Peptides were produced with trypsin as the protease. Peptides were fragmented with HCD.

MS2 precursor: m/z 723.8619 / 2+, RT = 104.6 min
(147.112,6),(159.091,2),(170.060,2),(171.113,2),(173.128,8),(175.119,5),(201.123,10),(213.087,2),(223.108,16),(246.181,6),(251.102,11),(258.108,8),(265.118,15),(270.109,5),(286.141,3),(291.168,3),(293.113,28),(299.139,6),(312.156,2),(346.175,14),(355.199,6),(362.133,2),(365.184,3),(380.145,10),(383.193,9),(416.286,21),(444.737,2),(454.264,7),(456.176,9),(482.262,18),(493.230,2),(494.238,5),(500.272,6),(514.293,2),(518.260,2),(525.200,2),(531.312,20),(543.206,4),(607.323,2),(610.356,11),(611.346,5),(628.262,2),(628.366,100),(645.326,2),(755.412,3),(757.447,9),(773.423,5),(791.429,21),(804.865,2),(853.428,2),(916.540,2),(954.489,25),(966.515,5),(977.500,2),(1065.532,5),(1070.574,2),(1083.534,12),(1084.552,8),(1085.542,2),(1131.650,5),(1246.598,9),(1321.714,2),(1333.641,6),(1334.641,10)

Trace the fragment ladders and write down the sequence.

Precursor record: m/z 723.8619 | charge 2+ | neutral mass 1445.709 Da.

y ladder, starting at 19.018 for water plus a proton, read from the C-terminus:
y1 147.112: +128.094 = K
y2 246.181: +99.069 = V
y4 416.286: +170.105 = a gap, perhaps A + V, or G + L/I
y5 531.312: +115.026 = D
y6 628.366: +97.054 = P
y7 791.429: +163.063 = Y
y8 954.489: +163.060 = Y
y9 1083.534: +129.045 = E
y10 1246.598: +163.064 = Y
y11 1333.641: +87.043 = S
Last y ion to MH+: 113.08 = L/I

The b ions, taken from the N-terminus, build up from a proton (1.007):
b2 201.123: +200.116 = a gap, perhaps L/I + S, or T + V
b4 493.230: +292.107 = a gap, perhaps E + Y

Together the steps give LSYEYYPD(170.105 Da)VK, with each open stretch written as its mass. L stands for leucine or isoleucine, which have the same mass.

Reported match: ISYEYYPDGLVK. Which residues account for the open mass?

- GL: calculated 170.106, observed 170.105
Whole peptide: calculated 1445.708 Da, measured 1445.709.

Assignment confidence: 99%
Peak labels:
y1 +K	147.112
y2 +V	246.181
y4 +GL	416.286
y5 +D	531.312
y6 +P	628.366
y7 +Y	791.429
y8 +Y	954.489
y9 +E	1083.534
y10 +Y	1246.598
y11 +S	1333.641
b2 +IS	201.123
b4 +YE	493.230
y6-H2O	610.356
y7-H2O	773.423
y9-H2O	1065.532
b3-H2O	346.175
a2	173.128
int(GL)	171.113
int(PD)	213.087
int(SY-CO)	223.108
int(SY)	251.102
int(YE-CO)	265.118
int(PDG)	270.109
int(DGL)	286.141
int(YE)	293.113
int(SYE-H2O)	362.133
int(SYE)	380.145
int(PDGL)	383.193
int(YEY)	456.176
int(PDGLV)	482.262
int(SYEY)	543.206
y11 iso1	1334.641